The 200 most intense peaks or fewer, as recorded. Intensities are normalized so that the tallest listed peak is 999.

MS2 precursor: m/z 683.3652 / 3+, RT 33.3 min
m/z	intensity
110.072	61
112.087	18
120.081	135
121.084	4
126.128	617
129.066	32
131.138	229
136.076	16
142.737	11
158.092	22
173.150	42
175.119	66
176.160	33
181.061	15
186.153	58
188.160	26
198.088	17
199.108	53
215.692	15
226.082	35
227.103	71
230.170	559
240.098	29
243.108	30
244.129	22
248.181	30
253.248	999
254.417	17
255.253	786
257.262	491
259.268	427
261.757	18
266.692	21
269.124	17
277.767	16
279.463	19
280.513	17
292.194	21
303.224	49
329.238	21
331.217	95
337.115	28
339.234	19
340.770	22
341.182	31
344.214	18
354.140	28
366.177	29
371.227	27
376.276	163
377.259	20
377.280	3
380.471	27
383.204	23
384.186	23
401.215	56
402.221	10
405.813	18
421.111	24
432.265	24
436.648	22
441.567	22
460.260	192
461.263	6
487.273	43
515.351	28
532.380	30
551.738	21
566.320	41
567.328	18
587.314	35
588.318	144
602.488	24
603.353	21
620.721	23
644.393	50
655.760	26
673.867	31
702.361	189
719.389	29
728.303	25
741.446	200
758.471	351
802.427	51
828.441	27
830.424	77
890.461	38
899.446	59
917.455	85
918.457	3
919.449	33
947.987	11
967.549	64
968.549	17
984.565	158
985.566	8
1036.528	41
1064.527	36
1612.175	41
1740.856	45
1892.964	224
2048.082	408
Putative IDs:
1) [TMT6plex]-TEQNQSFPEPERK[TMT6plex] | near certain
Mods: a TMT 6/10/11-plex tag on the N-terminus and a TMT 6/10/11-plex tag on K13; Molecular formula: C83[13C]8H144N22[15N]2O29; Calculated monoisotopic mass: 2047.0740 Da; Intensity explained: 48%; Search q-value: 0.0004; Taxon: Pisum sativum
Peaks accounted for:
376.276 → y1
532.380 → y2
266.692 → y2^2
758.471 → y4
984.565 → y6
566.320 → y7^2
673.867 → y9^2
331.217 → b1
460.260 → b2
588.318 → b3
702.361 → b4
830.424 → b5
917.455 → b6
1064.527 → b7
515.351 → y2-NH3
644.393 → y3-NH3
741.446 → y4-NH3
371.227 → y4-NH3^2
967.549 → y6-NH3
899.446 → b6-H2O
303.224 → a1
432.265 → a2
802.427 → a5
1036.528 → a7
2048.082 → parent
383.204 → int(PER)
112.087 → immonium R-NH3
120.081 → immonium F
230.170 → intact tag
126.128 → reporter
131.138 → reporter
121.084 → immonium F iso1
377.280 → y1 iso1
461.263 → b2 iso1
918.457 → b6 iso1
968.549 → y6-NH3 iso1
985.566 → y6 iso1

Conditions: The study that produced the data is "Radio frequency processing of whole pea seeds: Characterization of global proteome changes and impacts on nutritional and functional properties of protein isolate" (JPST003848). Sample species: Lathyrus oleraceus subsp. oleraceus. Sample details: material: seed protein isolate. Proteins were digested with trypsin. The mass spectrometer used for acquisition was Q Exactive.